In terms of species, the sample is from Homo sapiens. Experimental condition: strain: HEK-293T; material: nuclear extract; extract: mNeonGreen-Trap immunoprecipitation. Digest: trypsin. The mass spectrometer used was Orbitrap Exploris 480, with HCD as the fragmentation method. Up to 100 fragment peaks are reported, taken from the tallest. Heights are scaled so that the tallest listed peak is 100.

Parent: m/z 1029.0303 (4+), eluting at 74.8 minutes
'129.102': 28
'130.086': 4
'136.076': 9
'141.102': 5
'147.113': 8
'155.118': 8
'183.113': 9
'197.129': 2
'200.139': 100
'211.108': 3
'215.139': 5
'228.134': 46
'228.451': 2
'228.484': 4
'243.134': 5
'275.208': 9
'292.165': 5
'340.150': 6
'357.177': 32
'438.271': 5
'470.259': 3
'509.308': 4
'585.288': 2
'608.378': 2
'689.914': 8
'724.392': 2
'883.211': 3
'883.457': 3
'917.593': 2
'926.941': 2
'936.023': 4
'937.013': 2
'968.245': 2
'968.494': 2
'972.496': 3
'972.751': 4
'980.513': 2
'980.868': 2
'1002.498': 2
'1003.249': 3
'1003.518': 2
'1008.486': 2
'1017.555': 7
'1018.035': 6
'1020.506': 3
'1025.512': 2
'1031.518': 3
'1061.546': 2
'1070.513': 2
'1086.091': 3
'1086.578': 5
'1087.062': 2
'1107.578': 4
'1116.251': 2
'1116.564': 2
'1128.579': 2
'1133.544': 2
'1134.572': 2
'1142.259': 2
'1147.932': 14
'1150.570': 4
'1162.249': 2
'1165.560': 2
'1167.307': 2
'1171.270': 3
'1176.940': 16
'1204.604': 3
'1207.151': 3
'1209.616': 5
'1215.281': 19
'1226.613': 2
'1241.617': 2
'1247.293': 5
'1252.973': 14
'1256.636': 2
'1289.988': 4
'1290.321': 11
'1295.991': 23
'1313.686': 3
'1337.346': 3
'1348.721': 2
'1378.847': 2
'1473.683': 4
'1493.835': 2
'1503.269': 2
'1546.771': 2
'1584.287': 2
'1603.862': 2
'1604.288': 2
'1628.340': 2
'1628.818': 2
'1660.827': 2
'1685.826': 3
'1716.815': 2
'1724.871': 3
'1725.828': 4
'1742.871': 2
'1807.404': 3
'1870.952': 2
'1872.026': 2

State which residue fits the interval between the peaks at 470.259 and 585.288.
With a residue mass of 115.027, aspartate (D) matches the gap of 115.029.

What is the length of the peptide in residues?
Residues: 35.

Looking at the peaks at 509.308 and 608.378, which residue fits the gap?
Measured gap 99.070 versus residue mass 99.068: a match to valine (V).

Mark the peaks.
y1-H2O 129.102, y1-NH3 130.086, Y immonium 136.076, y1 147.113, int. PV 197.129, a2 200.139, b2-NH3 211.108, int. IE-CO 215.139, b2 228.134, int. IE 243.134, y2 275.208, int. YK 292.165, b3-NH3 340.150, b3 357.177, y3 438.271, b4 470.259, y4 509.308, b5 585.288, y5 608.378, y12++ 689.914, y18+++ 724.392, y8 917.593, y16++ 936.023, y25+++ 980.513, y17++ 1017.555, y18++ 1086.091, y29+++ 1147.932, y30+++ 1176.940, y20++ 1207.151, y31+++ 1215.281, y32+++ 1252.973, y33+++ 1295.991, y23++ 1348.721, y13 1493.835

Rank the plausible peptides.
NIEIDSPYEISRAPDELHYTYLDTFGRPVIVAYKK [99%]

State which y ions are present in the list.
y1, y2, y3, y4, y5, y8, y12, y13, y16, y17, y18, y20, y23, y25, y29, y30, y31, y32 and y33.